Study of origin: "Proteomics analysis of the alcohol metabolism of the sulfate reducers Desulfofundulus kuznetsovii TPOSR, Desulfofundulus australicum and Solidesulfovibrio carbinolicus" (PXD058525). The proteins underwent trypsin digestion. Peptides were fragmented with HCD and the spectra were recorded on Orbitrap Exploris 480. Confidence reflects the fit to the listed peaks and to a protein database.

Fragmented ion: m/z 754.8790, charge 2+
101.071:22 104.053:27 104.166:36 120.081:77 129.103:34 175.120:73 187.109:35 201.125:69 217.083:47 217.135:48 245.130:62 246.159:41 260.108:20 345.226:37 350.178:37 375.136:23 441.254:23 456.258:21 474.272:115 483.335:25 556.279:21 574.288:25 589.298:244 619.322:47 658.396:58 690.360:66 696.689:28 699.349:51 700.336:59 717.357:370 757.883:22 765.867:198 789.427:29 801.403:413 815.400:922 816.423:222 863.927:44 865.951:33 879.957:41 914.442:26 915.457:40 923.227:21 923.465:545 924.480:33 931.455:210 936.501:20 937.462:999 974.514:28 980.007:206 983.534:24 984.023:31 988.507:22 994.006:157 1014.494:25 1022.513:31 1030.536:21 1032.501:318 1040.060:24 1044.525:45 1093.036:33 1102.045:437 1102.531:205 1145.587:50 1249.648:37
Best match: MQDFTDIPTLTAR (probable)
Chemical formula: C65H105N17O22S | Monoisotopic mass: 1507.7341 Da | Share of listed intensity explained: 5% | Backbone bonds with an ion: 5 of 12 | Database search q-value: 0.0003 | Protein match: Formylmethanofuran dehydrogenase (C3Y92_10300, A0A4P6HLW4) | Position in protein: 1-13 | Observed mass: 1507.743 Da | Order taken from the database: M1-Q2, F4-I7, P8-T11
Peak identities:
  101.07 imm. Q
  104.05 imm. M
  120.08 imm. F
  175.12 y1
  246.16 y2
  260.11 b2
  375.14 b3
  658.40 y6
  1249.65 y11
Apparently also in the isolation window: DIASANRETERETGVPFITDVQDEVAR, charge 4, m/z 755.38; its peaks: y3 345.23, y4 474.27, y5 589.30, y6 717.36, y7 816.42, y8 931.46, y9 1032.50, y10 1145.59